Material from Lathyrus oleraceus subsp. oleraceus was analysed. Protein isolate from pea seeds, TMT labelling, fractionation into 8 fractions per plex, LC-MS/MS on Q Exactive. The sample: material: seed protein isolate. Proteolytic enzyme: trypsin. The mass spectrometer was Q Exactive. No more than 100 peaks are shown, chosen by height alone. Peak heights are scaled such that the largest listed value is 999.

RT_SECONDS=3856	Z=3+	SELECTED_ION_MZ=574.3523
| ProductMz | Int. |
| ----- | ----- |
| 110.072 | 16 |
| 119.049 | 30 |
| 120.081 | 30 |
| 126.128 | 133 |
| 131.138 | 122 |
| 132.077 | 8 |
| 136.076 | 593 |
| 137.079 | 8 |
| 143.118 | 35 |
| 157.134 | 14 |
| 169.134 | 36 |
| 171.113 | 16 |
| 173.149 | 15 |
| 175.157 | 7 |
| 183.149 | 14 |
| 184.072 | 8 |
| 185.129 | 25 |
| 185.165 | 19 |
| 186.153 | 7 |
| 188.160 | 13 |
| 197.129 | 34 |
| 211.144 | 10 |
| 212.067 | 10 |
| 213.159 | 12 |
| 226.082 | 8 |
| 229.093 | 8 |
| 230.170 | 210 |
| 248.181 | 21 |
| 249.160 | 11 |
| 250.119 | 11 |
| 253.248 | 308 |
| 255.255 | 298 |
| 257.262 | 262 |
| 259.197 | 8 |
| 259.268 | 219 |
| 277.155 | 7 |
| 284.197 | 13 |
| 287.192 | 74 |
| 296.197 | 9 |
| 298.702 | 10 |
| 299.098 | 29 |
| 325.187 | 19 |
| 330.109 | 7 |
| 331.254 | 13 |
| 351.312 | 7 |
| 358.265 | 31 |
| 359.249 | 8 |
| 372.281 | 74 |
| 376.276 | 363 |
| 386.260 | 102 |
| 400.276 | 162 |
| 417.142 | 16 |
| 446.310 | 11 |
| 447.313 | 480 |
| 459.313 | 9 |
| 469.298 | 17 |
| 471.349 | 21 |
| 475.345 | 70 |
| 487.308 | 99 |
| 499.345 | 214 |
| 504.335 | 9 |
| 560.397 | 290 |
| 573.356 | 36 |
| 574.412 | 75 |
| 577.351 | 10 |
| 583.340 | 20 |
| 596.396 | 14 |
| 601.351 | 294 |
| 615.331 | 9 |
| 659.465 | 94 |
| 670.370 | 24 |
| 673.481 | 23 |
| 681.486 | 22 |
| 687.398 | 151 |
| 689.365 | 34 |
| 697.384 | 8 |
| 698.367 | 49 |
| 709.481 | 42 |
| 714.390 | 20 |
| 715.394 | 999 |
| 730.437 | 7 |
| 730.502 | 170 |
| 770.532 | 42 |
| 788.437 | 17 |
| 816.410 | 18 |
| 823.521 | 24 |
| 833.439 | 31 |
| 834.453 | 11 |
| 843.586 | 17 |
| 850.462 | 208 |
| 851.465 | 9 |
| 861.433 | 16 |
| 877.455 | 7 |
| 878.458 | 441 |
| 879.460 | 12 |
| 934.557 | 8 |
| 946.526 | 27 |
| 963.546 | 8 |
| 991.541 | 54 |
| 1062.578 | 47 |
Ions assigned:
tag reporter 126.128
tag reporter 131.138
Imm-Y 136.076
Imm-Y iso1 137.079
int(AV-CO) 143.118
int(IA-CO) 157.134
int(AV) 171.113
int(IA) 185.129
int(VL-CO) 185.165
int(VL) 213.159
int(NN) 229.093
intact tag 230.170
int(YI-CO) 249.160
a1 259.197
int(YI) 277.155
int(IAV) 284.197
b1 287.192
y1-H2O 358.265
y1-NH3 359.249
a2 372.281
y1 376.276
b2 400.276
y2 447.313
a3 459.313
b3-H2O 469.298
b3 487.308
y3 560.397
a4 573.356
b4-H2O 583.340
b4 601.351
y4 659.465
a5 687.398
b5-H2O 697.384
b5-NH3 698.367
b5 715.394
y5 730.502
y6 843.586
a6 850.462
a6 iso1 851.465
b6-NH3 861.433
b6 878.458
b6 iso1 879.460
a7 963.546
b7 991.541
b8 1062.578
Candidate: [TMT6plex]-GISNNYIAVLAK[TMT6plex]
Reliability: 0.99
Mods: a TMT 6/10/11-plex tag on the N-terminus and a TMT 6/10/11-plex tag on K12 | Share of listed intensity explained: 70% | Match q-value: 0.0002 | Source protein: Serine protease eda2 (KIW84_042964, A0A9D4XE43) | Residues: 95-106 | Organism: Pisum sativum